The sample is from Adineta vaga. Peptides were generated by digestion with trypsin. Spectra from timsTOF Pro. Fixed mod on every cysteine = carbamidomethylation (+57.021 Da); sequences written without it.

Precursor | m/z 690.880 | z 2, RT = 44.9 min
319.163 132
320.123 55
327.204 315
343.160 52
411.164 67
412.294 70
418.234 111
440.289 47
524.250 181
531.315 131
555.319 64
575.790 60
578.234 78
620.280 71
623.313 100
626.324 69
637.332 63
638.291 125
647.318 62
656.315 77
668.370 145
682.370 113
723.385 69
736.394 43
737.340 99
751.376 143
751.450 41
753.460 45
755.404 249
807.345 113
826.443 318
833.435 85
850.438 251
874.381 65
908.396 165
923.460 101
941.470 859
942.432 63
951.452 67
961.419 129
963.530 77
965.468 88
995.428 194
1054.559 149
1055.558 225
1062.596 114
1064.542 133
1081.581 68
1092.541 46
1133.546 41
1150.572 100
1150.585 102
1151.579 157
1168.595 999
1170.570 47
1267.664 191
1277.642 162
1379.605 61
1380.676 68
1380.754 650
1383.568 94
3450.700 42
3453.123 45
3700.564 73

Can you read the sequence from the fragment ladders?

A neutral mass of 1379.745 Da follows from the precursor at m/z 690.880 with charge 2+.

y series | from C-terminus | start H2O + H+ (19.018):
y(n) 319.163: +300.145 = a gap (residues unknown)
y(n) 418.234: +99.071 = V
y(n) 531.315: +113.081 = L/I
y(n) 668.370: +137.055 = H
y(n) 755.404: +87.034 = S
y(n) 826.443: +71.039 = A
y(n) 941.470: +115.027 = D
y(n) 1054.559: +113.089 = L/I
y(n) 1168.595: +114.036 = N
y(n) 1267.664: +99.069 = V
Step from the final y ion to the whole peptide (MH+): 113.09 = L/I

b-ion series, N-terminus onward, starting at 1.007 (a proton):
b(n) 327.204: +326.197 = a gap (residues unknown)
b(n) 440.289: +113.085 = L/I
b(n) 555.319: +115.030 = D
b(n) 850.438: +295.119 = a gap (residues unknown)
b(n) 963.530: +113.092 = L/I
b(n) 1062.596: +99.066 = V
From the last b ion to the whole peptide (MH+, less water): 300.15 = a gap (residues unknown)

Combined: LVNLDASHLV(300.145 Da). These steps give only the mass of each gap. I and L are not distinguished.

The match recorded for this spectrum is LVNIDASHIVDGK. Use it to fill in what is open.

Gap 300.145 -> DGK (300.143)
The peptide's calculated mass is 1379.741 Da.

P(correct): 0.99
Fragment matches:
y3: 319.163
y4: 418.234
y5: 531.315
y6: 668.370
y7: 755.404
y8: 826.443
y9: 941.470
y10: 1054.559
y11: 1168.595
y12: 1267.664
b3: 327.204
b4: 440.289
b5: 555.319
b8: 850.438
b9: 963.530
b10: 1062.596
y9-H2O: 923.460
y11-H2O: 1150.585
y11-NH3: 1151.579
y11-H2O²⁺: 575.790
a4: 412.294
precursor-NH3²⁺: 682.370
precursor: 1380.754
int(NID): 343.160
int(DASH): 411.164